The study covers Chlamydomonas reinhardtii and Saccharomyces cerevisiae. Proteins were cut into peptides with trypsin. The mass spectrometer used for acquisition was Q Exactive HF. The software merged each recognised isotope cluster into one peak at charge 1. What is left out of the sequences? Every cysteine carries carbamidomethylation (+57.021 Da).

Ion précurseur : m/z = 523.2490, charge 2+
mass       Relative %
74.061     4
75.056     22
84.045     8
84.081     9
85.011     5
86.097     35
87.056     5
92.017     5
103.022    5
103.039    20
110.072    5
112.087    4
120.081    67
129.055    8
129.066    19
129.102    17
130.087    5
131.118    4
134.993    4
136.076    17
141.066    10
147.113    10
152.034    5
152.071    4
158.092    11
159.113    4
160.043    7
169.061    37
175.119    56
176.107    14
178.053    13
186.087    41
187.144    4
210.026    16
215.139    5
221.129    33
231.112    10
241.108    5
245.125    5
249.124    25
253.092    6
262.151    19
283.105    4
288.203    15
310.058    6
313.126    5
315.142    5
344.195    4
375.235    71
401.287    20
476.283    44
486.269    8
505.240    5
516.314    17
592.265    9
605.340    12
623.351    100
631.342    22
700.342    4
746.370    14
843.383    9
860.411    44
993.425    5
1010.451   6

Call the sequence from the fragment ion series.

The neutral mass of the precursor (m/z 523.2490, 2+) is 1044.483 Da.

Take water plus a proton (19.018) as the start and read the y series from the C-terminus:
y1 175.119: +156.101 = R
y2 288.203: +113.084 = L/I
y3 401.287: +113.084 = L/I
y4 516.314: +115.027 = D
y5 631.342: +115.028 = D
y6 746.370: +115.028 = D
y7 860.411: +114.041 = N
Remaining mass between the last y ion and MH+: 185.08 = a gap consistent with A + N, or G + Q

Result: [185.08 Da]NDDDLLR, incomplete where a mass is shown. Mass does not tell L from I, so L stands for either.

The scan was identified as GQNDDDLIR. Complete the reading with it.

The gap of 185.08 is GQ, calculated 185.080.
The peptide's calculated mass is 1044.484 Da.

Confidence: 0.99
Identified fragments:
175.119,y_1
288.203,y_2
401.287,y_3
516.314,y_4
631.342,y_5
746.370,y_6
860.411,y_7
186.087,b_2
843.383,y_7-NH3
169.061,b_2-NH3
283.105,b_3-NH3
158.092,a_2
84.045,Q-NH3 immonium
86.097,L/I immonium
87.056,N immonium
112.087,R-NH3 immonium